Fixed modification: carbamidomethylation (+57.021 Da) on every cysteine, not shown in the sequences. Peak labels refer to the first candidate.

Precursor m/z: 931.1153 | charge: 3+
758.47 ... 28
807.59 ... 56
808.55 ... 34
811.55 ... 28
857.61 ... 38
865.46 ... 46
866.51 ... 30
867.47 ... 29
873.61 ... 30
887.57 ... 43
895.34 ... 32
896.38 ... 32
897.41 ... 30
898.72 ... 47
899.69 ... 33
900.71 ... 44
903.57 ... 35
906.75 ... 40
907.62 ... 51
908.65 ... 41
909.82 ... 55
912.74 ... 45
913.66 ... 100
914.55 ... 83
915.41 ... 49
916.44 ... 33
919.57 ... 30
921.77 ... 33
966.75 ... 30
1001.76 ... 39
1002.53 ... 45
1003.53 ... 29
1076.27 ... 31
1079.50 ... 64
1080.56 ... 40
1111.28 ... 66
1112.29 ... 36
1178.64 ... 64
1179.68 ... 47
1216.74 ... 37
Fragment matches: 865.46 [y7] | 1079.50 [y9] | 1178.64 [y10] | 966.75 [y17++] | 1111.28 [y20++] | 807.59 [b15++] | 907.62 [b17++ or y24+++] | 866.51 [y7 M+1] | 1080.56 [y9 M+1] | 1179.68 [y10 M+1]
What it could be: {"APECIAFAGQHNM[Oxidation]AVVTIEDLVAYR": "90%"}
Calculated mass: 2790.3469 Da; Precursor mass error: -8.2 ppm; Intensity explained: 29%; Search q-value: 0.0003; Measured neutral mass: 2790.324 Da; Order not shown by the fragments: A1-I5, A6-A8, G9-V15, T17-I18, E19-R25

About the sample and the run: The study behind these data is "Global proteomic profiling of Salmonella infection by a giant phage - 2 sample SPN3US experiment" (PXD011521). Proteolysis was carried out with trypsin. Acquired on LTQ Orbitrap Velos. Fragment m/z values are accurate only to about 0.5.